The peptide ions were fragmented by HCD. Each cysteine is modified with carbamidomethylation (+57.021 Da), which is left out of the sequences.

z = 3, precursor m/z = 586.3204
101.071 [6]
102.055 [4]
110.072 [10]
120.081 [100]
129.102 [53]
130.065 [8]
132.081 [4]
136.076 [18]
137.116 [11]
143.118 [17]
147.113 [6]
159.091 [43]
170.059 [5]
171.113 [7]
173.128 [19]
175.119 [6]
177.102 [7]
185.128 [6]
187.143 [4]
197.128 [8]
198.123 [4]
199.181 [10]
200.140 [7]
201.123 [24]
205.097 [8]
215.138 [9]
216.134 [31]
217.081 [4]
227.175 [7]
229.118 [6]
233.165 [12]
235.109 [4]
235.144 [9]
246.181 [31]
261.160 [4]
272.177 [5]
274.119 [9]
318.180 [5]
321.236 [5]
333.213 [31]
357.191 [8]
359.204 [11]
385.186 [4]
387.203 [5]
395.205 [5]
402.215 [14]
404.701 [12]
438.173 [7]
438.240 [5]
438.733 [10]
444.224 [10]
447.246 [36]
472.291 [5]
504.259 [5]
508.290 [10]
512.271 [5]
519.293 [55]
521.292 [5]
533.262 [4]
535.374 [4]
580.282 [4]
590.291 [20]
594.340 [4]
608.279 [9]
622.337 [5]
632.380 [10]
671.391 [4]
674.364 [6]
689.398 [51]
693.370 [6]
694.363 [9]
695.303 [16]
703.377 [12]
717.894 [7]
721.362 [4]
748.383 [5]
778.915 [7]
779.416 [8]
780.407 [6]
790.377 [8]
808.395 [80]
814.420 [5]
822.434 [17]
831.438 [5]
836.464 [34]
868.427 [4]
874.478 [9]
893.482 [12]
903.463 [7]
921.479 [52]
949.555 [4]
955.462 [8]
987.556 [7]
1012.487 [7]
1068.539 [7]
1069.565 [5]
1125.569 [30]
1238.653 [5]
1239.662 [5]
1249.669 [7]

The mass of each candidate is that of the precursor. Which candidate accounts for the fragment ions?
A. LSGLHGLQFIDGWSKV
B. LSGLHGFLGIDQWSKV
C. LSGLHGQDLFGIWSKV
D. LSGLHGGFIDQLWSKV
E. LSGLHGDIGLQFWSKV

Candidate C, LSGLHGQDLFGIWSKV. b and y ions matched to peaks: 9 for A, 10 for B, 19 for C, 13 for D and 9 for E.

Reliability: 99%
Annotation:
| m/z | ion |
|---|---|
| 101.071 | immonium Q |
| 110.072 | immonium H |
| 120.081 | immonium F |
| 143.118 | GL-CO internal |
| 159.091 | immonium W |
| 171.113 | GL internal |
| 173.128 | a2 |
| 177.102 | FG-CO internal |
| 198.123 | SK-H2O internal |
| 201.123 | b2 |
| 205.097 | FG internal |
| 216.134 | SK internal |
| 229.118 | DL internal |
| 233.165 | LF-CO internal |
| 246.181 | y2 |
| 261.160 | LF internal |
| 274.119 | WS internal |
| 318.180 | LFG internal |
| 333.213 | y3 |
| 357.191 | GIW internal |
| 387.203 | IWS internal |
| 395.205 | SGLH internal |
| 402.215 | WSK internal |
| 404.701 | b8++ |
| 438.173 | HGQD internal |
| 444.224 | GIWS internal |
| 504.259 | FGIW internal |
| 508.290 | b5 |
| 519.293 | y4 |
| 632.380 | y5 |
| 671.391 | y6-H2O |
| 689.398 | y6 |
| 693.370 | b7 |
| 778.915 | y14++ |
| 779.416 | y14++ iso1 |
| 790.377 | b8-H2O |
| 808.395 | b8 |
| 822.434 | y15++ |
| 836.464 | y7 |
| 893.482 | a9 |
| 903.463 | b9-H2O |
| 921.479 | b9 |
| 949.555 | y8 |
| 1068.539 | b10 |
| 1125.569 | b11 |
| 1238.653 | b12 |
| 1239.662 | b12 iso1 |
| 1249.669 | y11 |